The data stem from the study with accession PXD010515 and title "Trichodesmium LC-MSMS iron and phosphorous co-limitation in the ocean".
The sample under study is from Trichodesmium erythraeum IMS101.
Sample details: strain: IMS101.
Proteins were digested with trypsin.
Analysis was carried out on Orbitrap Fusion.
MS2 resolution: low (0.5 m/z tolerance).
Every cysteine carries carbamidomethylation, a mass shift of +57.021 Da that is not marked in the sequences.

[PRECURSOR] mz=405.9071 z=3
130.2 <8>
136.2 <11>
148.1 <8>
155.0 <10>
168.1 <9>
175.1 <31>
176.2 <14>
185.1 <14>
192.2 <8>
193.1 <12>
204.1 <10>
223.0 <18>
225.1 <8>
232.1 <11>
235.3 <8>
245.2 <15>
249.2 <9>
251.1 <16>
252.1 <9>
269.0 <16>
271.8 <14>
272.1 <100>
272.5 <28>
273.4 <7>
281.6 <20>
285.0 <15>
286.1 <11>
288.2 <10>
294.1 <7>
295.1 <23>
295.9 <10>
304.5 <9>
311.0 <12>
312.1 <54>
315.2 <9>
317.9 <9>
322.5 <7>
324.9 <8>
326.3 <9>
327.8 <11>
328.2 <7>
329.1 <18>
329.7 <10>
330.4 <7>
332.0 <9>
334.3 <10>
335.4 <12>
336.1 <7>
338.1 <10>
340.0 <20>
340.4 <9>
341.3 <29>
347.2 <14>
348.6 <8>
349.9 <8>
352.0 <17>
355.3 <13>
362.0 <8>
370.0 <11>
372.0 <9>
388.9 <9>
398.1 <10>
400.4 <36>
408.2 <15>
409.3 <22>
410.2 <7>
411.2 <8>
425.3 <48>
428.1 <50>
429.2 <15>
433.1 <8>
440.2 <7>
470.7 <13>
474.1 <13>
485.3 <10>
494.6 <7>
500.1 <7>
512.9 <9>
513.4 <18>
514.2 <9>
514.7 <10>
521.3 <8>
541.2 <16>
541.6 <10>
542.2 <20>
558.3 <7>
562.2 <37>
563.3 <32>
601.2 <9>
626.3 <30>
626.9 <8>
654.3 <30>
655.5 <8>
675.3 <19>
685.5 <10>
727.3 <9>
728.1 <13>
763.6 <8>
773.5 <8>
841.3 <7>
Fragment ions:
mz,ion
175.1,y_1
312.1,y_2
425.3,y_3
562.2,y_4
675.3,y_5
338.1,y_5²⁺
272.1,b_2
329.1,b_3
428.1,b_4
541.2,b_5
654.3,b_6
327.8,b_6²⁺
521.3,b_9²⁺
294.1,y_2-H2O
295.1,y_2-NH3
408.2,y_3-NH3
411.2,b_4-NH3
429.2,b_4+i
655.5,b_6+i
Likeliest peptide: RN[Deamidated]GVLLHIHR 0.95
PTMs: deamidation on N2
Chemical formula: C53H90N20O13
Monoisotopic mass: 1214.6996 Da
Share of listed intensity explained: 34%
Backbone bonds with an ion: 8 of 9